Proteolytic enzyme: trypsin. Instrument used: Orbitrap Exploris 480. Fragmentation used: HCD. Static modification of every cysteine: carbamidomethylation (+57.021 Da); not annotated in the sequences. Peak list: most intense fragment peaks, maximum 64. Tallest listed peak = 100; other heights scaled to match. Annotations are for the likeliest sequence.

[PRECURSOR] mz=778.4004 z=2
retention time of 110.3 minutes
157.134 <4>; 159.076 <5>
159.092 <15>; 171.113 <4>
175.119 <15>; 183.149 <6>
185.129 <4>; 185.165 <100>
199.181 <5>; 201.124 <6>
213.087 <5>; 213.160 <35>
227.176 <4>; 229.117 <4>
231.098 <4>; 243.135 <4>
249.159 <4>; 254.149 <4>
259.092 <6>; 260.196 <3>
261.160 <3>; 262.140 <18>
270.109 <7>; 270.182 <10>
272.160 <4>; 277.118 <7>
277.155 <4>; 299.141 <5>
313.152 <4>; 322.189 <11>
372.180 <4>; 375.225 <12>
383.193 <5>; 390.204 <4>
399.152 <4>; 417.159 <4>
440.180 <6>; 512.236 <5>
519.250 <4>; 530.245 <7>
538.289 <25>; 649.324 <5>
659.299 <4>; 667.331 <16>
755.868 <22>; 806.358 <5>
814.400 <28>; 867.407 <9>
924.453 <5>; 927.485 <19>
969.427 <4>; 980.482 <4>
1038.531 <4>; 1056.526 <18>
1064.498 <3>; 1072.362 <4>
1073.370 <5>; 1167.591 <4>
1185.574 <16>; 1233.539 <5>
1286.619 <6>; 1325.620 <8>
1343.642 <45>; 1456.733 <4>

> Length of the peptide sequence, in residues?
Its length is 13 residues.

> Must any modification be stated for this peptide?
None.

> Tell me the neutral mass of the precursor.
By the relation M = (m/z − 1.00728) × 2, M is 1554.786 Da.

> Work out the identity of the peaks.
262.140: y2 +DK, 375.225: y3 +L, 538.289: y4 +Y, 667.331: y5 +E, 814.400: y6 +F, 927.485: y7 +L, 1056.526: y8 +E, 1185.574: y9 +E, 1286.619: y10 +T, 1343.642: y11 +G, 1456.733: y12 +L, 213.160: b2 +VL, 270.182: b3 +G, 649.324: y5-H2O, 1325.620: y11-H2O, 185.165: a2, 159.076: internal-GT, 171.113: internal-LG, 201.124: internal-LD-CO, 213.087: internal-TE-H2O, 229.117: internal-LD, 231.098: internal-TE, 243.135: internal-EL, 249.159: internal-YL-CO, 254.149: internal-LGT-H2O, 259.092: internal-EE, 261.160: internal-LF, 272.160: internal-LGT, 277.118: internal-FE, 277.155: internal-YL, 372.180: internal-EEL, 390.204: internal-ELF, 440.180: internal-FEY, 519.250: internal-EELF

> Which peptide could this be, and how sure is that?
VLGTEELFEYLDK (99%)